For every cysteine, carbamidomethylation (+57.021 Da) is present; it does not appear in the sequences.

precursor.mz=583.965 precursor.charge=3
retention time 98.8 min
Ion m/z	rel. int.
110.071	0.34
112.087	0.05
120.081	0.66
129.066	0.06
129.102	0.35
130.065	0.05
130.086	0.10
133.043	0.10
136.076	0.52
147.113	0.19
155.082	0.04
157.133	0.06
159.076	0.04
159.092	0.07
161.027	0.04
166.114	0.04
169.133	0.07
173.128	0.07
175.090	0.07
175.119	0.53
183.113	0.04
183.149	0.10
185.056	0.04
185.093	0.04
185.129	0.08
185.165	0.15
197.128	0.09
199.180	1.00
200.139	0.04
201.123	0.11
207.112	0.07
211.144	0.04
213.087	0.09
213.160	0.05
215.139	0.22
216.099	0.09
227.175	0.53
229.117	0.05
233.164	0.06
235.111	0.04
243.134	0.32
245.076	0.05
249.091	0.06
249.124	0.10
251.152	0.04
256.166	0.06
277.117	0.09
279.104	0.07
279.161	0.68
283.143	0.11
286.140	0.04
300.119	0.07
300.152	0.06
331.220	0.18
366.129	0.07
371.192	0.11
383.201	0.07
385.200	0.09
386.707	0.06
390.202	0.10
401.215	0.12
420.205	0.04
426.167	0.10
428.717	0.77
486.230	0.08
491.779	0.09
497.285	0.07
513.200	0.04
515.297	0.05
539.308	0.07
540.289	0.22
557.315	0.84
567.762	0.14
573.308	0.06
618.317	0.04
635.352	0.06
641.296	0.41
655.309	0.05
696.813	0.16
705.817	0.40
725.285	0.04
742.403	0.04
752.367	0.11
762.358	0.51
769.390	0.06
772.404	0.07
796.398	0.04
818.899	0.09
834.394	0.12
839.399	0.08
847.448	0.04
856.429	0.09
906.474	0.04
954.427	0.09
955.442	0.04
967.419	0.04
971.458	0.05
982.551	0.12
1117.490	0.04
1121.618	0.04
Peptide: LLIEFYDSPDPERR
Posterior probability: 99%
PTMs: none
Taxon: Mus musculus
Precursor neutral mass: 1748.873 Da
Fragment matches: 112.087 immonium R-NH3; 120.081 immonium F; 136.076 immonium Y; 166.114 y2 2+; 175.119 y1; 185.093 internal-SP; 199.180 a2; 213.087 internal-PD; 215.139 internal-IE-CO; 227.175 b2; 243.134 internal-IE; 249.124 internal-EF-CO; 277.117 internal-EF; 279.161 y4 2+; 300.119 internal-DSP; 331.220 y2; 366.129 internal-YDS; 383.201 internal-PER; 385.200 y6 2+; 390.202 internal-IEF; 420.205 y7-NH3 2+; 426.167 internal-FYD; 428.717 y7 2+; 486.230 y8 2+; 513.200 internal-FYDS; 539.308 y4-H2O; 540.289 y4-NH3; 557.315 y4; 567.762 y9 2+; 641.296 y10 2+; 655.309 y5-NH3; 696.813 y11-H2O 2+; 705.817 y11 2+; 752.367 y6-NH3; 762.358 y12 2+; 769.390 y6; 818.899 y13 2+; 839.399 y7-NH3; 856.429 y7; 954.427 y8-NH3; 971.458 y8; 1117.490 y9-NH3

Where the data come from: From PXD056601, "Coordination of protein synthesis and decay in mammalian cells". Organism: Mus musculus. Cleavage enzyme: trypsin. MS/MS on Orbitrap Exploris 480, fragmentation by HCD.